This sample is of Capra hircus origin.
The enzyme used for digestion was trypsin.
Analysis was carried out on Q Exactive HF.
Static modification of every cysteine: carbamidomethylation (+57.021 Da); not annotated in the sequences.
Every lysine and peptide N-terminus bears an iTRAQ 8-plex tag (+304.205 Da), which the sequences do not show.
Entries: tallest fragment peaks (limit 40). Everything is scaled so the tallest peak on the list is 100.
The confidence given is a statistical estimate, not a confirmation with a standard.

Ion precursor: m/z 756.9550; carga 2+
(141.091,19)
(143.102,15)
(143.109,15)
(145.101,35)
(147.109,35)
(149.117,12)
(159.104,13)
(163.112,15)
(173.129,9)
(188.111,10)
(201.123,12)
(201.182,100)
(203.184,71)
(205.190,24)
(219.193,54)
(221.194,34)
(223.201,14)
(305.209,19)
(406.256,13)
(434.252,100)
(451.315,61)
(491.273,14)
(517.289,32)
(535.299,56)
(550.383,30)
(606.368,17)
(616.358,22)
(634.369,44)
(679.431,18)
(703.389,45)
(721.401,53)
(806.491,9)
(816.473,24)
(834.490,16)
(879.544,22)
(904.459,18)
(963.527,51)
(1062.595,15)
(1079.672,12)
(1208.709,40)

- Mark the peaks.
  451.315 y(1) +K, 550.383 y(2) +V, 679.431 y(3) +E, 879.544 y(5) +SI, 1079.672 y(7) +TV, 434.252 b(1) +E, 535.299 b(2) +T, 634.369 b(3) +V, 721.401 b(4) +S, 834.490 b(5) +I, 963.527 b(6) +E, 1062.595 b(7) +V, 517.289 b(2)-H2O, 616.358 b(3)-H2O, 703.389 b(4)-H2O, 816.473 b(5)-H2O, 406.256 a(1), 606.368 a(3), 806.491 a(5), 173.129 TV-CO internal, 201.123 TV internal

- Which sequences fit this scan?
    ETVSIEVK (prob. 99%)